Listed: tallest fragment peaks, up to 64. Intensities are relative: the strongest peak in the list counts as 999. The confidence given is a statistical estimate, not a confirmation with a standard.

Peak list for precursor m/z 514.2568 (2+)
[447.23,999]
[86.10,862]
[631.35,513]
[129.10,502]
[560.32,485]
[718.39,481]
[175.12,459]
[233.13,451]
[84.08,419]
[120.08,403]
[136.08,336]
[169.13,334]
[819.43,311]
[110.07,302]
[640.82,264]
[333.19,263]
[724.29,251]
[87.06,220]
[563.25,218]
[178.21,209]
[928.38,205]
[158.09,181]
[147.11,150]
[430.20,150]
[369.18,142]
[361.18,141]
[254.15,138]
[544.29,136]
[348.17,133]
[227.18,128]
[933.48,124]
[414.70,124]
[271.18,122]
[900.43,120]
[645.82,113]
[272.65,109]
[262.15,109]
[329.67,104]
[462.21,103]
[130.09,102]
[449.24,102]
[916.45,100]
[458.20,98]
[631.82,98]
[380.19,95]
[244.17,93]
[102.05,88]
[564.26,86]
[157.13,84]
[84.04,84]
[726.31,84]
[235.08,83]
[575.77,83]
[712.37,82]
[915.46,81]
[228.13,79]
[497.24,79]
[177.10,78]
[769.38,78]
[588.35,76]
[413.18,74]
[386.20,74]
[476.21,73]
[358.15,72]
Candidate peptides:
#1 [+42.0106]-EPAQLNTGR (85%)
Error: -10.1 ppm
Bond coverage: 4 of 8
Order not shown by the fragments: E1-Q4, T7-G8
Annotated peaks:
84.04 Imm-E-18
86.10 Imm-L/I
87.06 Imm-N
102.05 Imm-E
158.09 y1-17
175.12 y1
333.19 y3
386.20 int. LNTG
430.20 y4-17
447.23 y4
560.32 y5
564.26 b5-17

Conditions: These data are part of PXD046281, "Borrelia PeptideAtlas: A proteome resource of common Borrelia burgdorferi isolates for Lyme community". The biological material was derived from Borreliella burgdorferi. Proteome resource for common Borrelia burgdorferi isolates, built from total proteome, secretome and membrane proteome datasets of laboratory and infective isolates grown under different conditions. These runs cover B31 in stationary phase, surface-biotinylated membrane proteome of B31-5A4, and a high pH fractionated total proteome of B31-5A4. Sample conditions: run type: fraction series; strain: B31-5A4; extract: total proteome, high pH reversed-phase fractionation; fraction: fraction 8.